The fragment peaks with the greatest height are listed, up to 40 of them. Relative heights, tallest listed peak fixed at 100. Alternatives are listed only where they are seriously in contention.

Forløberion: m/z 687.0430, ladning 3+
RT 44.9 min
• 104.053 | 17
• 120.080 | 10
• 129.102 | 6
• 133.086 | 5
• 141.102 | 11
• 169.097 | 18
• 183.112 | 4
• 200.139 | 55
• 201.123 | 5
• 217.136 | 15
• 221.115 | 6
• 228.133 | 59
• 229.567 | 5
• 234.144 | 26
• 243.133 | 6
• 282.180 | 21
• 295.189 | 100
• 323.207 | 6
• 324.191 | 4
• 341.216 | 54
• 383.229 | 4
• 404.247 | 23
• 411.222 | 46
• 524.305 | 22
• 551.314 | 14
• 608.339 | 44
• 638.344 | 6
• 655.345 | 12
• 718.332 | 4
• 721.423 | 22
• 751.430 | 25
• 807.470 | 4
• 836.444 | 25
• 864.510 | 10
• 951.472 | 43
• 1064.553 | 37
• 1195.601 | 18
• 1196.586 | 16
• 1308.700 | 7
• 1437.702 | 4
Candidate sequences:
  NLIPALEIMLDDLGFGLSK: 99%
Share of listed intensity explained: 80% | Protein: Dual-specificity RNA methyltransferase RlmN (rlmN, Q9KTX3) | Location: 176-194 | Measured neutral mass: 2058.107 Da
Interpreted peaks: M immonium (104.053) | F immonium (120.080) | y1-H2O (129.102) | internal PA-CO (141.102) | internal PA (169.097) | internal LS-H2O (183.112) | a2 (200.139) | internal LS (201.123) | b2 (228.133) | y2 (234.144) | internal LE (243.133) | internal IPA (282.180) | b3-H2O (323.207) | b3-NH3 (324.191) | b3 (341.216) | y4 (404.247) | internal PALE (411.222) | internal PALEI (524.305) | y5 (551.314) | y6 (608.339) | internal PALEIM (655.345) | y7 (721.423) | b7 (751.430) | y8 (836.444) | b8 (864.510) | y9 (951.472) | y10 (1064.553) | y11 (1195.601) | y12 (1308.700) | y13 (1437.702)

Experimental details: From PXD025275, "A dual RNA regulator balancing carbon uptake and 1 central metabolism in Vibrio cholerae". Species: Vibrio cholerae O1 biovar El Tor str. N16961. The sample: material: cell lysate immunoprecipitate; genotype: wild type with empty vector control; treatment: anti-FLAG pull-down; medium: LB; time: mid-log phase. Peptides were generated by digestion with trypsin. Recorded with HCD fragmentation (instrument: Q Exactive Plus).